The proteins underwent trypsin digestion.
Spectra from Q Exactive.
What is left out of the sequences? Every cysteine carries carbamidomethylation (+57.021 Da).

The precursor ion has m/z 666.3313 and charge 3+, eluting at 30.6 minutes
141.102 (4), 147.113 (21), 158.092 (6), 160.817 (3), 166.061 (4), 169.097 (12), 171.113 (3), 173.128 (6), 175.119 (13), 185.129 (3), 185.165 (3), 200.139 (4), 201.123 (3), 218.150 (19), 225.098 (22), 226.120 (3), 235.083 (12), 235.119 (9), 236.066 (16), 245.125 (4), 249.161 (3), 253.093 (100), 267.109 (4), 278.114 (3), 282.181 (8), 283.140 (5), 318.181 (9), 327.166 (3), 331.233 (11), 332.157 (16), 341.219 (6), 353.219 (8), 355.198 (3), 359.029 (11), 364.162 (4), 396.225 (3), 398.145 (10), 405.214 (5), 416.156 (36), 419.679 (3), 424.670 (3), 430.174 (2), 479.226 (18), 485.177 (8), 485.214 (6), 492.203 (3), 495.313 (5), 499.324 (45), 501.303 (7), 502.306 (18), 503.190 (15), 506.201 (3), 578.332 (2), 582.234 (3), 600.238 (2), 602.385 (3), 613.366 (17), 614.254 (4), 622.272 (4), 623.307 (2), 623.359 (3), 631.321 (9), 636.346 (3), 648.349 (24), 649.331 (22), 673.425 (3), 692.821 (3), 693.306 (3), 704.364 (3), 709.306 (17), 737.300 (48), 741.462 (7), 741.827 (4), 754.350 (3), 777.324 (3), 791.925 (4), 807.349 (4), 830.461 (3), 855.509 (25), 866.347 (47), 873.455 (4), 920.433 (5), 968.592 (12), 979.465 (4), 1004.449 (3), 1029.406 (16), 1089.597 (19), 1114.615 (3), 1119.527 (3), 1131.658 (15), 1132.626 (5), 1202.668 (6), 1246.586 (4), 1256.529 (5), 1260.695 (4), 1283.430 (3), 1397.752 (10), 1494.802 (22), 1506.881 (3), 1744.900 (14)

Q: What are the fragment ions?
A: 147.11 y1+, 218.15 y2+, 331.23 y3+, 499.32 y5+, 613.37 y6+, 741.46 y7+, 855.51 y8+, 968.59 y9+, 1131.66 y10+, 1260.70 y11+, 1397.75 y12+, 1494.80 y13+, 1744.90 y15+, 253.09 b2+, 416.16 b3+, 503.19 b4+, 600.24 b5+, 737.30 b6+, 866.35 b7+, 1029.41 b8+, 1256.53 b10+, 692.82 b11++, 200.14 y2-H2O+, 201.12 y2-NH3+, 1114.62 y10-NH3+, 235.08 b2-H2O+, 236.07 b2-NH3+, 398.15 b3-H2O+, 485.18 b4-H2O+, 582.23 b5-H2O+, 424.67 b7-H2O++, 506.20 b8-H2O++, 225.10 a2+, 709.31 a6+, 141.10 internal PA-CO, 169.10 internal PA, 185.13 internal AL, 235.12 internal PH, 267.11 internal HE, 282.18 internal PAL, 283.14 internal NPA, 353.22 internal PALA, 364.16 internal PHE, 396.23 internal NPAL, 430.17 internal HEY, 485.21 internal HYSP, 754.35 internal PHEYLN

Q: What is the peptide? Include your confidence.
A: N(deam)HYSPHEYLNKNPALAK
Chance of being right: 98%

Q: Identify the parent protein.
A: Alpha-1,4 glucan phosphorylase (glgP, A0A0B7H314, Treponema phagedenis), residues 702 to 718.